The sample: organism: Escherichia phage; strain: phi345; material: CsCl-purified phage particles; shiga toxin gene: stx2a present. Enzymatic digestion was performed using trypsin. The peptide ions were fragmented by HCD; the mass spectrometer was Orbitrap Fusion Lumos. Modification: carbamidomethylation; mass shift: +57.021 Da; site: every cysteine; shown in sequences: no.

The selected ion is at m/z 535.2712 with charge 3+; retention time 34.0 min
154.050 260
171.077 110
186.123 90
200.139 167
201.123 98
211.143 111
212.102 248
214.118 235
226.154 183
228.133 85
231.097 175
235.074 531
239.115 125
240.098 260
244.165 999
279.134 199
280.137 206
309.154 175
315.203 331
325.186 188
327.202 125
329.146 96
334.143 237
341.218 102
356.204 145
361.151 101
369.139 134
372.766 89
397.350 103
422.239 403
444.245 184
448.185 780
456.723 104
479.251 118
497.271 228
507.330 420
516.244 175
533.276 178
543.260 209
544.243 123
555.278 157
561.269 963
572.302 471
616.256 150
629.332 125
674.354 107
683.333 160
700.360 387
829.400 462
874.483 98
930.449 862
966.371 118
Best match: SM[+15.9949]VNILTEQQEAPK
Certainty: confident, 99%
Modifications: oxidation on M2; Calculated mass: 1602.7923 Da; Precursor mass error: -0.3 ppm; Explained intensity: 69%; Measured neutral mass: 1602.792 Da
Identified fragments:
154.050 260 unknown
171.077 110 b2-CH4SO
186.123 90 internal VN-CO
200.139 167 internal NI-CO
201.123 98 unknown
211.143 111 unknown
212.102 248 unknown
214.118 235 internal VN
226.154 183 y2-H2O
228.133 85 internal NI
231.097 175 internal TE
235.074 531 b2
239.115 125 unknown
240.098 260 unknown
244.165 999 y2
279.134 199 unknown
280.137 206 unknown
309.154 175 unknown
315.203 331 y3
325.186 188 unknown
327.202 125 internal VNI
329.146 96 internal QEA
334.143 237 b3
341.218 102 internal NIL
356.204 145 unknown
361.151 101 internal M[+15.9949]VN
369.139 134 unknown
372.766 89 unknown
397.350 103 unknown
422.239 403 unknown
444.245 184 y4
448.185 780 b4
456.723 104 y8-H2O^2+
479.251 118 unknown
497.271 228 b5-CH4SO
507.330 420 unknown
516.244 175 unknown
533.276 178 a5
543.260 209 b5-H2O
544.243 123 b5-NH3
555.278 157 y5-NH3
561.269 963 b5
572.302 471 y5
616.256 150 unknown
629.332 125 unknown
674.354 107 b6
683.333 160 y6-NH3
700.360 387 y6
829.400 462 y7
874.483 98 unknown
930.449 862 y8
966.371 118 unknown